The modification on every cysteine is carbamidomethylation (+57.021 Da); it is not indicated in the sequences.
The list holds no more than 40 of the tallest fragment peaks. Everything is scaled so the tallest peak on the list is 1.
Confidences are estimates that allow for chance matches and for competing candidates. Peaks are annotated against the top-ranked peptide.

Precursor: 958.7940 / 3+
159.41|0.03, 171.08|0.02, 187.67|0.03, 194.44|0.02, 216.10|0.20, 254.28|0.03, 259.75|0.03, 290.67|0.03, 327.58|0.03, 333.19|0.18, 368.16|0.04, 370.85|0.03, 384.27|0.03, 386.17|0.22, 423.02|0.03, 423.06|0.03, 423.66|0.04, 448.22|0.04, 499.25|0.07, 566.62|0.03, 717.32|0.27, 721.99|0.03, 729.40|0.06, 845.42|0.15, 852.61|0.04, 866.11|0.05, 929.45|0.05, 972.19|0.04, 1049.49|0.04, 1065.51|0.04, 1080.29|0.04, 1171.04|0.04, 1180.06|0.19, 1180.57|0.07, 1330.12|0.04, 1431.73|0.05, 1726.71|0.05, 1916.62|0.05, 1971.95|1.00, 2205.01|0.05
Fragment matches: 216.10 is b2, 333.19 is y2, 386.17 is b4-H2O, 448.22 is y3, 499.25 is b5-H2O, 717.32 is y6, 845.42 is y7, 929.45 is y17-NH3++, 1065.51 is y20++, 1171.04 is y22-NH3++, 1330.12 is y25++, 1971.95 is y18
Potential peptides:
* NTSTINNGTPQQAQSMAATIKPGDDWK	fairly high, 90%
Mods: none | Formula: C120H192N36O44S | Precursor error: -0.4 ppm | Backbone bonds with an ion: 7 of 26 | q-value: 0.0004

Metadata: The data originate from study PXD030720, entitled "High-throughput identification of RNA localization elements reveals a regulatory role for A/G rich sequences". The sample was taken from Mus musculus. Desthiobiotinylated in vitro transcribed RNA probes on streptavidin beads incubated with differentiated CAD or N2a cell lysate; eluates TCA-precipitated, microwave-assisted trypsin digestion; nanoAcquity UPLC with Q Exactive, HCD; MaxQuant label-free. Recorded for this sample: material: RNA pull-down eluate from differentiated neuronal cell lysate; extract: desthiobiotinylated RNA affinity purification. Enzyme used for proteolysis: trypsin. Recorded on Q Exactive HF. Where isotope peaks gave a fragment's charge, it was converted to its singly charged m/z.